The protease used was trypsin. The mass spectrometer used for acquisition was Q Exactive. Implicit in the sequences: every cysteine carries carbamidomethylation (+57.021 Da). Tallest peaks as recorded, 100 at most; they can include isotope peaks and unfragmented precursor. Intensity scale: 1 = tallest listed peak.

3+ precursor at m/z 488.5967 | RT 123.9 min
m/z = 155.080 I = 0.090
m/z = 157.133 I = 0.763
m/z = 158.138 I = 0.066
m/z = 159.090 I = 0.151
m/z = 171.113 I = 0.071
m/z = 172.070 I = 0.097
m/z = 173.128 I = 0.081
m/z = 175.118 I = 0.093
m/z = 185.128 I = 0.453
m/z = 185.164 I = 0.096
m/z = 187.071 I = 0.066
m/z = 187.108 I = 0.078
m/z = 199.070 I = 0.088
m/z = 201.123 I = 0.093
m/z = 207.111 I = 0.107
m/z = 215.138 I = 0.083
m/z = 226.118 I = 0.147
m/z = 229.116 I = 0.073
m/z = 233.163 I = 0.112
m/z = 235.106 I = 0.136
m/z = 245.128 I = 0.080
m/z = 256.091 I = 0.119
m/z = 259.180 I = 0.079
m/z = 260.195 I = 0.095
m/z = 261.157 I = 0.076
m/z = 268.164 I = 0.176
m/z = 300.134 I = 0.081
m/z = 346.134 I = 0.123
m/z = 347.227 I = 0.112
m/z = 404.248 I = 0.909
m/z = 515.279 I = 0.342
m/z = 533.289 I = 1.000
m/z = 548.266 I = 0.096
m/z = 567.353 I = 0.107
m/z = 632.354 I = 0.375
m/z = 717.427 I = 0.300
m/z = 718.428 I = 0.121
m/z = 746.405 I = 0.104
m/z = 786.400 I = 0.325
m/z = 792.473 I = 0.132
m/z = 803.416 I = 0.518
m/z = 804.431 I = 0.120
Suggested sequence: ALESFLGNVEGSLK (0.99)
Molecular formula: C65H106N16O22
Share of listed intensity explained: 73%
Residues whose order the peaks leave open: A1-L2, E3-F5, L13-K14
Ion assignments: 157.133 a2, 158.138 a2 iso1, 171.113 int LG, 172.070 int GN, 173.128 int SL-CO, 185.128 b2, 187.071 int EG, 201.123 int SL, 207.111 int SF-CO, 229.116 int VE, 233.163 int FL-CO, 235.106 int SF, 260.195 y2, 261.157 int FL, 347.227 y3, 404.248 y4, 515.279 y5-H2O, 533.289 y5, 548.266 b5, 632.354 y6, 746.405 y7, 786.400 y8-NH3, 803.416 y8